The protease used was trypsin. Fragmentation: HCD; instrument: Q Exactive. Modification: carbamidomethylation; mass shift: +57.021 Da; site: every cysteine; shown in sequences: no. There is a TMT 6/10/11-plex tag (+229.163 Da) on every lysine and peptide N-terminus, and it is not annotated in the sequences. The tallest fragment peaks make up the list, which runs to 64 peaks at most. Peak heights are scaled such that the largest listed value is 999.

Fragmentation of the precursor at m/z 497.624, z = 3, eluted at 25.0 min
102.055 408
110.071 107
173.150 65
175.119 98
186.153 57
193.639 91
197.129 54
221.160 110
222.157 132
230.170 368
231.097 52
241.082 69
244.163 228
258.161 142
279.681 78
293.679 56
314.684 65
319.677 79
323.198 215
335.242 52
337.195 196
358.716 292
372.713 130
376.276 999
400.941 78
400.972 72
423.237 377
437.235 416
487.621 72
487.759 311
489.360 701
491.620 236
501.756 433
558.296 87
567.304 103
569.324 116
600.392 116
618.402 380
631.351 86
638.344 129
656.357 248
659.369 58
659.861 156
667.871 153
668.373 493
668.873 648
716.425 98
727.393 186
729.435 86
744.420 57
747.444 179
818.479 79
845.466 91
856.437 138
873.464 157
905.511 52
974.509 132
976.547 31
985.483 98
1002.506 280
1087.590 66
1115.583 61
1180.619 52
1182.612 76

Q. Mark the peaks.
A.
* 376.276 = y1 +K
* 489.360 = y2 +L
* 618.402 = y3 +E
* 747.444 = y4 +E
* 818.479 = y5 +A
* 905.511 = y6 +S
* 976.547 = y7 +A
* 193.639 = b1(2+) +R
* 258.161 = b2(2+) +E
* 293.679 = b3(2+) +A
* 337.195 = b4(2+) +S
* 744.420 = b5 +A
* 372.713 = b5(2+)
* 873.464 = b6 +E
* 437.235 = b6(2+)
* 1002.506 = b7 +E
* 501.756 = b7(2+)
* 1115.583 = b8 +L
* 558.296 = b8(2+)
* 600.392 = y3-H2O
* 729.435 = y4-H2O
* 1087.590 = y8-H2O
* 569.324 = b3-NH3
* 656.357 = b4-NH3
* 727.393 = b5-NH3
* 856.437 = b6-NH3
* 985.483 = b7-NH3
* 716.425 = a5
* 845.466 = a6
* 974.509 = a7
* 491.620 = p-H2O(3+)
* 102.055 = imm(E)
* 230.170 = cleaved tag

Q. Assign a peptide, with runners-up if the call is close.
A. REASAEELK
Posterior probability: 99%

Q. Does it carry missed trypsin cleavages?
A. 1, namely after R1.